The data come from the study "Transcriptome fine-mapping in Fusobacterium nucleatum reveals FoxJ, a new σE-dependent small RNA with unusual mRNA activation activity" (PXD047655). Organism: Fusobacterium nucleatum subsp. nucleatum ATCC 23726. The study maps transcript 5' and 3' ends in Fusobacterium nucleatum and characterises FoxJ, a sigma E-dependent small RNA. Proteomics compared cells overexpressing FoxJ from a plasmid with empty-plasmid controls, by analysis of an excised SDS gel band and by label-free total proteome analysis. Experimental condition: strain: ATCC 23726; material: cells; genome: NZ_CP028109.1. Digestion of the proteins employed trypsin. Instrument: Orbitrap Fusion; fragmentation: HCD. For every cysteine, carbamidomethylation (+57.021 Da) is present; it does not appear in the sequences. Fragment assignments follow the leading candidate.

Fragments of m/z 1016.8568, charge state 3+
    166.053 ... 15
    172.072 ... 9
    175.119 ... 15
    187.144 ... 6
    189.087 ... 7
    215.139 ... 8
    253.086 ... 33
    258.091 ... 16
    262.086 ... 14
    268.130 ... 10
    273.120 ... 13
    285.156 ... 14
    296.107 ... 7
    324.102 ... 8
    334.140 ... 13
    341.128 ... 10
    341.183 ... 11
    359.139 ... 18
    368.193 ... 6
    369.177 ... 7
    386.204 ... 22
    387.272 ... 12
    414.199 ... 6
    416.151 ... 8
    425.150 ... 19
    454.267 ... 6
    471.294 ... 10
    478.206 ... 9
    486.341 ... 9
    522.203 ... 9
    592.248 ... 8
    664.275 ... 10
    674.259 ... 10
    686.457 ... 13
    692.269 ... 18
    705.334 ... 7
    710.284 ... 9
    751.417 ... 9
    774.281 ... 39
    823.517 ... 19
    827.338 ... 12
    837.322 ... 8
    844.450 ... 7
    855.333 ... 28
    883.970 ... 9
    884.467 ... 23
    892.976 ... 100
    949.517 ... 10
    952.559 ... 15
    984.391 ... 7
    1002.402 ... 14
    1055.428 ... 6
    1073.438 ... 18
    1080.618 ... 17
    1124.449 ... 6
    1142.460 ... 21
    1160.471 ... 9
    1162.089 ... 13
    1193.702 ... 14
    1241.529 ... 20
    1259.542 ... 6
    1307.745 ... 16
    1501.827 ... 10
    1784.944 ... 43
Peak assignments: 172.072 = int. NG | 175.119 = y1 | 187.144 = a2 | 215.139 = b2 | 262.086 = int. TC | 273.120 = int. TNG | 285.156 = int. NGI | 296.107 = int. CY-CO | 324.102 = int. CY | 368.193 = b4-H2O | 369.177 = b4-NH3 | 386.204 = b4 | 387.272 = y3 | 414.199 = int. NGIE | 425.150 = int. TCY | 478.206 = int. PGEGH | 486.341 = y4 | 592.248 = int. PGEGHN | 686.457 = y6 | 751.417 = y13^2 | 823.517 = y7 | 844.450 = y15^2 | 883.970 = y16-H2O^2 | 884.467 = y16-NH3^2 | 892.976 = y16^2 | 949.517 = y17^2 | 952.559 = y8 | 1080.618 = y9 | 1193.702 = y10 | 1307.745 = y11 | 1501.827 = y13 | 1784.944 = y16
Possible peptides:
1) LTNGIEVTCYIPGEGHNLQEHSIVLVR (confidence 0.99)
Mods: only the fixed ones; Chemical formula: C133H214N38O42S; Calculated mass: 3047.5499 Da; Backbone bonds with an ion: 15 of 26; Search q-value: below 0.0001; Source protein: Small ribosomal subunit protein uS12 (rpsL, Q8RIL9); Location: 57-83; Species: Fusobacterium nucleatum; Order not fixed by the main ion series: L1-T2, N3-G4, I5-Y10, G13-E14, G15-H16, S22-I23, L25-V26